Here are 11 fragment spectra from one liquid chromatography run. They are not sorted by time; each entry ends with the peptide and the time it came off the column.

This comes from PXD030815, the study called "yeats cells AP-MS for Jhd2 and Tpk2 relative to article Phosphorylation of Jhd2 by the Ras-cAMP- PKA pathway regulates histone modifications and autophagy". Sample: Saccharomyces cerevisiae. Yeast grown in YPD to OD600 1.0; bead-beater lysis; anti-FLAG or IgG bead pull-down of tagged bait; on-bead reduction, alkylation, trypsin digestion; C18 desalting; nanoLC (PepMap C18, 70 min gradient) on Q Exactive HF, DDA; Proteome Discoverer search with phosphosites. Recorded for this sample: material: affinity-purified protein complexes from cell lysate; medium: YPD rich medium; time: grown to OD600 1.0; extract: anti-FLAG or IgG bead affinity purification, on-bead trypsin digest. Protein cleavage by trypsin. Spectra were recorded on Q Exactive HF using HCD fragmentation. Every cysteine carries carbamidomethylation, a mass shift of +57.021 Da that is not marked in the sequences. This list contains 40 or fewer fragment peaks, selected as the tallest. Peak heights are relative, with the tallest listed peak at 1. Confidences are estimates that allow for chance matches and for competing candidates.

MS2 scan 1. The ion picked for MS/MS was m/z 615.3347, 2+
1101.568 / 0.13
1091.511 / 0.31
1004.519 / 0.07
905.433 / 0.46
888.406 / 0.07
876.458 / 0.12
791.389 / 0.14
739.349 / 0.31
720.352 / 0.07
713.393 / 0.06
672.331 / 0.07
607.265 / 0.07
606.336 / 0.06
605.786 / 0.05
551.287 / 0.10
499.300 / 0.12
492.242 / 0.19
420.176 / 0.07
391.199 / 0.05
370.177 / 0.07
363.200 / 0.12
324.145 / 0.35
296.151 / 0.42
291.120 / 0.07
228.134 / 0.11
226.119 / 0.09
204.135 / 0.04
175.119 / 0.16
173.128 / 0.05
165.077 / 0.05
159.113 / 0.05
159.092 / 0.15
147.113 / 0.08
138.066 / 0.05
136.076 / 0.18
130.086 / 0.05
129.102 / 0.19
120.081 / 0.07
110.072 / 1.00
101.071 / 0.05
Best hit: KPQYVDNIPR
Posterior probability: 0.99
Matched peaks: 136.076 -> Y immonium; 175.119 -> y1; 1101.568 -> y9; 876.458 -> y7; 499.300 -> y4; 551.287 -> y9²⁺; 1004.519 -> y8; 606.336 -> precursor-H2O²⁺; 713.393 -> y6; 101.071 -> Q immonium
RT (min): 11.4

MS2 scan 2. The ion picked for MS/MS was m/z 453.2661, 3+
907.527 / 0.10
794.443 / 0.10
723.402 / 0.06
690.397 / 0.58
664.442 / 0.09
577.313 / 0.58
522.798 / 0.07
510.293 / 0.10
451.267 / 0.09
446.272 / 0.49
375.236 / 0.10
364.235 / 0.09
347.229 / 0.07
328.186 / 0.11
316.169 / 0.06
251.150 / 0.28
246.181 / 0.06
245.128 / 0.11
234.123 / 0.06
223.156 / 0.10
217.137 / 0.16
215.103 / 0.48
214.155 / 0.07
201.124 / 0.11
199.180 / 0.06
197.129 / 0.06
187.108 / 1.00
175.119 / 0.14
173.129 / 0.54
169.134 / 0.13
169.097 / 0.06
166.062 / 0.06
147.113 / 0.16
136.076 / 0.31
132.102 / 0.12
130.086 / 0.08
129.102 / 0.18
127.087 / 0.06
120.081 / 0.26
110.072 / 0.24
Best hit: SLLHIAGGVYTVK
Posterior probability: 0.99
Matched peaks: 173.129 -> a2; 136.076 -> Y immonium; 110.072 -> H immonium; 129.102 -> y1-H2O; 147.113 -> y1; 201.124 -> b2; 510.293 -> y4; 794.443 -> y8; 907.527 -> y9; 364.235 -> internal-LLH; 451.267 -> b4; 130.086 -> y1-NH3; 347.229 -> y3; 522.798 -> y10²⁺; 246.181 -> y2; 723.402 -> y7
RT (min): 27.2

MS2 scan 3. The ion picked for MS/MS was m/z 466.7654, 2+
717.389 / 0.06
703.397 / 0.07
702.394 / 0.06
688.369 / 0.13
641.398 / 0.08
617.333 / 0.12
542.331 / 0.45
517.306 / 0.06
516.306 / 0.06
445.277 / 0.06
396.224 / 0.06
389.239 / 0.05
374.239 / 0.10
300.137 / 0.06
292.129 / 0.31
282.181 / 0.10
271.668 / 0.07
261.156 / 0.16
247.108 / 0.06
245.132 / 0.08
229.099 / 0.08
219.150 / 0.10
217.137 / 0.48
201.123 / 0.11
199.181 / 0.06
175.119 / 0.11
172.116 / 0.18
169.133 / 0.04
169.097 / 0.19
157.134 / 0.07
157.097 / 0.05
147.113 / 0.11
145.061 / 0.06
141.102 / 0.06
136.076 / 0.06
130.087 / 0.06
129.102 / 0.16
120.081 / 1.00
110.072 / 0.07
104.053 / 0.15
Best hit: SGFVPALNK
Posterior probability: 0.99
Matched peaks: 120.081 -> F immonium; 542.331 -> y5; 292.129 -> b3; 169.097 -> internal-PA; 261.156 -> y2; 129.102 -> y1-H2O; 147.113 -> y1; 374.239 -> y3; 282.181 -> internal-PAL; 641.398 -> y6; 271.668 -> y5²⁺; 141.102 -> internal-PA-CO; 396.224 -> internal-PALN; 145.061 -> b2; 130.087 -> y1-NH3; 445.277 -> y4
RT (min): 17.6

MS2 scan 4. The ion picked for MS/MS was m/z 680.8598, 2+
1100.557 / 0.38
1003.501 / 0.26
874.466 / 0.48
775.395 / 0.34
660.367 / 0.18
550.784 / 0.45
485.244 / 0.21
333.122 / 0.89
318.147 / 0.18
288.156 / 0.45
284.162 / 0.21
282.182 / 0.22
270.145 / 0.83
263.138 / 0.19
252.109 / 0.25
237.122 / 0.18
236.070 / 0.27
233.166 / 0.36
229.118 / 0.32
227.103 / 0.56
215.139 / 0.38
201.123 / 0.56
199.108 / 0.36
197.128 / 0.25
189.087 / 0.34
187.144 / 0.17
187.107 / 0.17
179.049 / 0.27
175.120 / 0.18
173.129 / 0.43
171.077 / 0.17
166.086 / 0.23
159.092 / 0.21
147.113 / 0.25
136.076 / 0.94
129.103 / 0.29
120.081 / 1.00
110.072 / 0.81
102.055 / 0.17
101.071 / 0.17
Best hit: LFPEVDAELATR
Posterior probability: 0.99
Matched peaks: 120.081 -> F immonium; 874.466 -> y8; 550.784 -> y10²⁺; 1100.557 -> y10; 233.166 -> a2; 775.395 -> y7; 1003.501 -> y9; 175.120 -> y1; 660.367 -> y6; 102.055 -> E immonium
RT (min): 46.2

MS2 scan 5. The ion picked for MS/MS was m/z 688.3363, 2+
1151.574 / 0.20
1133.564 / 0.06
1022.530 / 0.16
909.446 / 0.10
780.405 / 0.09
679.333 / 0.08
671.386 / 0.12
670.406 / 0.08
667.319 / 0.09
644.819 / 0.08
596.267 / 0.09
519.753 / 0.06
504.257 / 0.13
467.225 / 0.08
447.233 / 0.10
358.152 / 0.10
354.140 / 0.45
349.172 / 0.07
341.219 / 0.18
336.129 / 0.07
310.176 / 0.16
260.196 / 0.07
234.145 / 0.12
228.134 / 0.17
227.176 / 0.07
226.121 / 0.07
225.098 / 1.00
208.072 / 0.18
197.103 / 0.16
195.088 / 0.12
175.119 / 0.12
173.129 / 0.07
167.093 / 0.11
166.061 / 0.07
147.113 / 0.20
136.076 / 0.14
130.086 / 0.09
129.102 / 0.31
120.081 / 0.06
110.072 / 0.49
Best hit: SHELELYGHYK
Posterior probability: 0.99
Matched peaks: 225.098 -> b2; 110.072 -> H immonium; 354.140 -> b3; 129.102 -> y1-H2O; 147.113 -> y1; 1151.574 -> y9; 197.103 -> a2; 310.176 -> y2; 1022.530 -> y8; 136.076 -> Y immonium; 504.257 -> y4; 195.088 -> internal-GH; 167.093 -> internal-GH-CO; 447.233 -> y3; 358.152 -> internal-YGH; 909.446 -> y7; 130.086 -> y1-NH3; 667.319 -> y5; 780.405 -> y6; 596.267 -> b5; 467.225 -> b4; 644.819 -> y10²⁺; 679.333 -> precursor-H2O²⁺; 336.129 -> b3-H2O; 1133.564 -> y9-H2O
RT (min): 11.9

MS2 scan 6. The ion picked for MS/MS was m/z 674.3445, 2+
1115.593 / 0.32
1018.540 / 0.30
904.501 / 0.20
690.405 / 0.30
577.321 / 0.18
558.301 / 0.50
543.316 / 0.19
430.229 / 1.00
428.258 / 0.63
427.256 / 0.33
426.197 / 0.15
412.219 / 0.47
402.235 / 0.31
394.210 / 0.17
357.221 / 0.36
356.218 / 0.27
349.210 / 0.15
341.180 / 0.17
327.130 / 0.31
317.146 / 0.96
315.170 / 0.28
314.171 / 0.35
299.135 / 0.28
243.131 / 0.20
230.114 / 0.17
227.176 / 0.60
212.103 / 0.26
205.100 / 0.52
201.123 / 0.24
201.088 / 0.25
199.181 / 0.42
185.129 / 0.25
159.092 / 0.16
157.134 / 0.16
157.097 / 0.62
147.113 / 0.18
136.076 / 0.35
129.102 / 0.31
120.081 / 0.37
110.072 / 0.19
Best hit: TMPNDVLEVTTK
Posterior probability: 0.99
Matched peaks: 205.100 -> a2; 558.301 -> y10²⁺; 1115.593 -> y10; 129.102 -> y1-H2O; 690.405 -> y6; 1018.540 -> y9; 904.501 -> y8; 147.113 -> y1; 577.321 -> y5; 349.210 -> y3
RT (min): 27.8

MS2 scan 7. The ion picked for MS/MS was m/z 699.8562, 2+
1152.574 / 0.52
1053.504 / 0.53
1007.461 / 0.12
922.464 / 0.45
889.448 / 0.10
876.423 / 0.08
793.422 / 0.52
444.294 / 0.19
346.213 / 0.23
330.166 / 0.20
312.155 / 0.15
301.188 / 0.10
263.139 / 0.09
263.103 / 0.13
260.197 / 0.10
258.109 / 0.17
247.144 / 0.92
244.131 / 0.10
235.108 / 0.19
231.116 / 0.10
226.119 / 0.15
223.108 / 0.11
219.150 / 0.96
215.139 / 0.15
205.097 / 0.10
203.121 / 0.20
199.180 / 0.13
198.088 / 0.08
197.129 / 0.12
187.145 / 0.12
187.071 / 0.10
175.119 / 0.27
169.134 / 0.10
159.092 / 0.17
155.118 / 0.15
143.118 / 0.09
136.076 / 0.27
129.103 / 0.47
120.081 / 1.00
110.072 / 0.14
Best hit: FVVMEGYEGLVR
Posterior probability: 0.99
Matched peaks: 120.081 -> F immonium; 219.150 -> a2; 247.144 -> b2; 1053.504 -> y9; 793.422 -> y7; 1152.574 -> y10; 922.464 -> y8; 175.119 -> y1; 136.076 -> Y immonium; 346.213 -> b3; 203.121 -> internal-VM-CO; 444.294 -> y4; 231.116 -> internal-VM; 187.071 -> internal-EG
RT (min): 52.0

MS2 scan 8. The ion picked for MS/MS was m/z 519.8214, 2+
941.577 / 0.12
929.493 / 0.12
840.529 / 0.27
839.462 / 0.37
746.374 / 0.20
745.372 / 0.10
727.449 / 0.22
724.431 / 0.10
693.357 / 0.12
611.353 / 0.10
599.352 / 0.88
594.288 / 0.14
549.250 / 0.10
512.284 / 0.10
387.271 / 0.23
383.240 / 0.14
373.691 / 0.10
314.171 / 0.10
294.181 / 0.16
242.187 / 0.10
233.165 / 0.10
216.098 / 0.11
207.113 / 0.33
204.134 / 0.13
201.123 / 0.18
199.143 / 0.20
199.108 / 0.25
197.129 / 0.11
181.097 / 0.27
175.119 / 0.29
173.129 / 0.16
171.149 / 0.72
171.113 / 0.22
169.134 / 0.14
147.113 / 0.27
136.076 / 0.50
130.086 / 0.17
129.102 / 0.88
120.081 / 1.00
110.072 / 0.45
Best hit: PTLKPDVLR
Posterior probability: 0.99
Matched peaks: 599.352 -> y5; 175.119 -> y1; 840.529 -> y7; 181.097 -> b2-H2O; 199.108 -> b2; 387.271 -> y3; 171.113 -> a2; 727.449 -> y6; 294.181 -> b3-H2O; 941.577 -> y8
RT (min): 12.8

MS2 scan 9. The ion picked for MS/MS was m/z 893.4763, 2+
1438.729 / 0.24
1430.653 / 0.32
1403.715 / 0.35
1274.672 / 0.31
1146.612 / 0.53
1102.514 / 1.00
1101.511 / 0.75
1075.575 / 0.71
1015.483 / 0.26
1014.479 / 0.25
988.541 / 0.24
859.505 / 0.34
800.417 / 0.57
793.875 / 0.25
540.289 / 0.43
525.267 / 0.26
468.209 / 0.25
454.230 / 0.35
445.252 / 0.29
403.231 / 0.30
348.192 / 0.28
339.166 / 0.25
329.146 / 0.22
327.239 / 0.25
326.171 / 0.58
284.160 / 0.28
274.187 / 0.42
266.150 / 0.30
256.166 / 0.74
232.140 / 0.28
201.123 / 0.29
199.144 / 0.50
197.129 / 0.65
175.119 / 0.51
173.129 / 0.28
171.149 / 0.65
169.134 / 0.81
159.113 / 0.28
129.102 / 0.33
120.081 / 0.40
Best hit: SVPVEQASETSLLNVGR
Posterior probability: 0.90
Matched peaks: 256.166 -> a3; 1075.575 -> y10; 326.171 -> internal-PVE; 800.417 -> y15²⁺; 1146.612 -> y11; 175.119 -> y1; 454.230 -> internal-PVEQ; 1403.715 -> y13; 859.505 -> y8; 1274.672 -> y12; 266.150 -> b3-H2O; 445.252 -> y4; 232.140 -> y2; 159.113 -> a2; 284.160 -> b3; 525.267 -> internal-PVEQA; 988.541 -> y9; 329.146 -> internal-EQA
RT (min): 39.3

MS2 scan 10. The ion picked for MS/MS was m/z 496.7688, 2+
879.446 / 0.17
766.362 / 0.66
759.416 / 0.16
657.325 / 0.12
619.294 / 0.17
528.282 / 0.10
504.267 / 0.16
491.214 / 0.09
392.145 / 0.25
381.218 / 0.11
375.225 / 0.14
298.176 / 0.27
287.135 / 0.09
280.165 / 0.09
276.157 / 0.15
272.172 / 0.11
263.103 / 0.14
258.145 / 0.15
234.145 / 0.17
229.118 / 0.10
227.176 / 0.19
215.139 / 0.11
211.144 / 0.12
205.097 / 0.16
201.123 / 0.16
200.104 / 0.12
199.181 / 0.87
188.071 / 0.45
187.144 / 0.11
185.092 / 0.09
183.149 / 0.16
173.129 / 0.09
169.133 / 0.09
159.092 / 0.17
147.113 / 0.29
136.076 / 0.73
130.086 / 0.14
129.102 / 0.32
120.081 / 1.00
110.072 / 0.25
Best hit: LLFDEVEK
Posterior probability: 0.99
Matched peaks: 120.081 -> F immonium; 199.181 -> a2; 766.362 -> y6; 129.102 -> y1-H2O; 147.113 -> y1; 392.145 -> internal-FDE; 227.176 -> b2; 619.294 -> y5; 879.446 -> y7; 201.123 -> internal-EV-CO; 504.267 -> y4; 276.157 -> y2; 258.145 -> y2-H2O; 130.086 -> y1-NH3; 263.103 -> internal-FD; 375.225 -> y3; 229.118 -> internal-EV; 491.214 -> internal-FDEV
RT (min): 28.5

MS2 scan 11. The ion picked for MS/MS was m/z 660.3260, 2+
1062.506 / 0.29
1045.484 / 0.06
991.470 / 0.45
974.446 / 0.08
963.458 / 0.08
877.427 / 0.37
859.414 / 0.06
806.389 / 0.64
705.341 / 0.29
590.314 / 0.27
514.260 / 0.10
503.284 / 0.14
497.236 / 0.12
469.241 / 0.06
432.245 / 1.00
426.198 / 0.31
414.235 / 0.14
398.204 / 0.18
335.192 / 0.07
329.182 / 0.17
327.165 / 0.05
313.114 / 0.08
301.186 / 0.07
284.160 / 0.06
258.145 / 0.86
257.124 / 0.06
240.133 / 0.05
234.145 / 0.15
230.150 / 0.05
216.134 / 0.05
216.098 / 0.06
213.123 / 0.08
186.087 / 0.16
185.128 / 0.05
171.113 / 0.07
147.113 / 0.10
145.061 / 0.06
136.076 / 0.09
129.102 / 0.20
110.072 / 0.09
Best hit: SGLANATDSAPTSK
Posterior probability: 0.99
Matched peaks: 432.245 -> y4; 258.145 -> b3; 806.389 -> y8; 991.470 -> y10; 877.427 -> y9; 426.198 -> b5-NH3; 705.341 -> y7; 1062.506 -> y11; 590.314 -> y6; 129.102 -> y1-H2O; 329.182 -> b4; 186.087 -> internal-AN; 234.145 -> y2; 414.235 -> y4-H2O; 503.284 -> y5; 497.236 -> b6-NH3; 147.113 -> y1; 514.260 -> b6; 974.446 -> y10-NH3; 335.192 -> y3; 171.113 -> internal-GL; 301.186 -> a4; 257.124 -> internal-ANA; 859.414 -> y9-H2O; 1045.484 -> y11-NH3; 145.061 -> b2; 230.150 -> a3; 185.128 -> internal-LA; 240.133 -> b3-H2O; 216.134 -> y2-H2O
RT (min): 10.2